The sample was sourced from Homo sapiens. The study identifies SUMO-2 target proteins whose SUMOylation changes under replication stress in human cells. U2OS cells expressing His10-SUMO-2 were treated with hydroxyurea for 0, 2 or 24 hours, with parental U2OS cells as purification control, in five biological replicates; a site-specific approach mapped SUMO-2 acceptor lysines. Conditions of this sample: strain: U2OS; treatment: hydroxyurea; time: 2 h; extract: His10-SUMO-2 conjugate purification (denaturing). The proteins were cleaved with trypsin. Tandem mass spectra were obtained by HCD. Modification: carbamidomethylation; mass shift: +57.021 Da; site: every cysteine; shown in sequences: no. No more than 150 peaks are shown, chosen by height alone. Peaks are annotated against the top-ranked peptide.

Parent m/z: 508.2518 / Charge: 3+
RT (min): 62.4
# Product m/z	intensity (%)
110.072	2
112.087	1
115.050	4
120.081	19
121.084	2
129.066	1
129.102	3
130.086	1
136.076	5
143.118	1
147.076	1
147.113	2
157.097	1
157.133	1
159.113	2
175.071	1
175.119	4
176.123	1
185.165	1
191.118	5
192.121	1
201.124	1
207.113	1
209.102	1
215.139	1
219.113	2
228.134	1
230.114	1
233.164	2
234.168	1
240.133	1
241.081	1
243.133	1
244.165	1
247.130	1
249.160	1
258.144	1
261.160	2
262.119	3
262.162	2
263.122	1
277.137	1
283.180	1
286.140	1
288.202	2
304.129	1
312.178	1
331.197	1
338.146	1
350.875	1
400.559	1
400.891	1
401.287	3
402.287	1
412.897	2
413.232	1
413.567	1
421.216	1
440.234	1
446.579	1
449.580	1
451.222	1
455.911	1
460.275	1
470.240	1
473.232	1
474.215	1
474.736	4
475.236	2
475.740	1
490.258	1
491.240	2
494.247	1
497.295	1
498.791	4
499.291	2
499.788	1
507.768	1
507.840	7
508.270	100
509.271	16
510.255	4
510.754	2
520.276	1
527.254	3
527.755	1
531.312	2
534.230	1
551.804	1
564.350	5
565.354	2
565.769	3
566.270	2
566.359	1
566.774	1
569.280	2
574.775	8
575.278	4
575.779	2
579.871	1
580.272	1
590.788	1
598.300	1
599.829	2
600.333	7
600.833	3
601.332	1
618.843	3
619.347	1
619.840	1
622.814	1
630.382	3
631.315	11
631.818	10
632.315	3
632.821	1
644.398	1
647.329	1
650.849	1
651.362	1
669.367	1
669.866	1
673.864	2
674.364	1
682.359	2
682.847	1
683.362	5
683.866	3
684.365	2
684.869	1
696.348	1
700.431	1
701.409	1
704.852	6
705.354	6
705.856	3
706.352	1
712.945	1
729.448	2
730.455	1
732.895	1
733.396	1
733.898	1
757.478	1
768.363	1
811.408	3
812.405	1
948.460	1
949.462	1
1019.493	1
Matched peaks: 175.119 = y1 | 312.178 = y2 | 440.234 = y3 | 569.280 = y4 | 682.359 = y5 | 811.408 = y6 | 948.460 = y7 | 474.736 = y7^2 | 1019.493 = y8 | 510.255 = y8^2 | 574.775 = y9^2 | 631.315 = y10^2 | 421.216 = y10^3 | 704.852 = y11^2 | 470.240 = y11^3 | 115.050 = b1 | 262.119 = b2 | 565.769 = y9-18^2 | 209.102 = int. AH | 215.139 = int. LE-28 | 233.164 = int. FL-28 | 243.133 = int. LE | 261.160 = int. FL | 338.146 = int. EAH | 110.072 = immonium H | 112.087 = immonium R-17 | 120.081 = immonium F | 121.084 = immonium F iso1 | 176.123 = y1 iso1 | 234.168 = int. FL-28 iso1 | 263.122 = b2 iso1 | 475.236 = y7^2 iso1 | 475.740 = y7^2 iso2 | 510.754 = y8^2 iso1 | 566.270 = y9-18^2 iso1 | 566.774 = y9-18^2 iso2 | 575.278 = y9^2 iso1 | 575.779 = y9^2 iso2 | 631.818 = y10^2 iso1 | 632.315 = y10^2 iso2 | 632.821 = y10^2 iso3 | 705.354 = y11^2 iso1 | 705.856 = y11^2 iso2 | 706.352 = y11^2 iso3 | 812.405 = y6 iso1 | 949.462 = y7 iso1
Best candidate: (carb)-AFLEAHELEQHR (confidence 99%)
Modified residues: carbamylation on the N-terminus; Calculated monoisotopic mass: 1521.7324 Da; Source protein: Zinc finger protein 629 (ZNF629, Q9UEG4); Location: 522-533; Measured neutral mass: 1521.734 Da; Order not fixed by the main ion series: none